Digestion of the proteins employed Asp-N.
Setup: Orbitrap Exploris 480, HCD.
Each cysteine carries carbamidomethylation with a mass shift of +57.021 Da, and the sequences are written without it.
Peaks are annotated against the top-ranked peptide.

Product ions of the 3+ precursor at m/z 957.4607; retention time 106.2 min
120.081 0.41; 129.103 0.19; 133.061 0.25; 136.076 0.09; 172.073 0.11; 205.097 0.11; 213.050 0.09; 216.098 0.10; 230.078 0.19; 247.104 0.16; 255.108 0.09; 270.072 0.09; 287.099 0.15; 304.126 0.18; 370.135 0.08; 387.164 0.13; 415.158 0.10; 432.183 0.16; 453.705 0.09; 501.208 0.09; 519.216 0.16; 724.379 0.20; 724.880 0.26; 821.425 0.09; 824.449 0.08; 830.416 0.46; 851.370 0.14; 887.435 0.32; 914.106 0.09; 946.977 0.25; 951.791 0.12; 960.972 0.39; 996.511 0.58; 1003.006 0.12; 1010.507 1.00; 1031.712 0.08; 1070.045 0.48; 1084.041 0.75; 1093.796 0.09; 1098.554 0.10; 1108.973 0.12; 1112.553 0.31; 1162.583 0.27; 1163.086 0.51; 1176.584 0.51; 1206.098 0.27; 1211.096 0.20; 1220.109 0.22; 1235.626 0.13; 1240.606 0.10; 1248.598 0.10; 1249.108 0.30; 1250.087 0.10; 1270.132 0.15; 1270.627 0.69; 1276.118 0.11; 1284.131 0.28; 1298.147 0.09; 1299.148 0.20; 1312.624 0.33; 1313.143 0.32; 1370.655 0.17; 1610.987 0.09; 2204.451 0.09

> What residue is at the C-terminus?
Asparagine, i.e. N.

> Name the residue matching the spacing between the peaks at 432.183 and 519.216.
With a residue mass of 87.032, serine (S) matches the gap of 87.033.

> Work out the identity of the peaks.
133.061 y1; 247.104 y2; 304.126 y3; 432.183 y5; 519.216 y6; 851.370 y9; 724.379 b13²⁺; 830.416 b15²⁺; 887.435 b16²⁺; 960.972 b17²⁺; 1010.507 b18²⁺; 1084.041 b19²⁺; 1112.553 b20²⁺; 1176.584 b21²⁺; 1220.109 b22²⁺; 1248.598 b23²⁺; 1284.131 b24²⁺; 230.078 y2-NH3; 287.099 y3-NH3; 415.158 y5-NH3; 501.208 y6-H2O; 1276.118 y24-H2O²⁺; 1211.096 b22-H2O²⁺; 951.791 parent-NH3³⁺; 172.073 int GN; 205.097 int FG; 216.098 int QS; 120.081 immonium F; 724.880 b13²⁺+i; 1249.108 b23²⁺+i

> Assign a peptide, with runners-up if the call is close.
{"DSVRSGPFGQIFRPDNFVFGQSGAGNN": "99%"}

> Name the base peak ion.
m/z 1010.507 corresponds to b18²⁺, i.e. the first 18 residues (DSVRSGPFGQIFRPDNFV), charge 2+.

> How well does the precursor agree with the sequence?
From the calculated m/z, 957.4583, an error of +2.5 ppm follows.

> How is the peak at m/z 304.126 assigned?
m/z 304.126 is identified as y3, representing the last 3 residues (GNN), charge 1+.

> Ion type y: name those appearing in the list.
y1, y2, y3, y5, y6 and y9.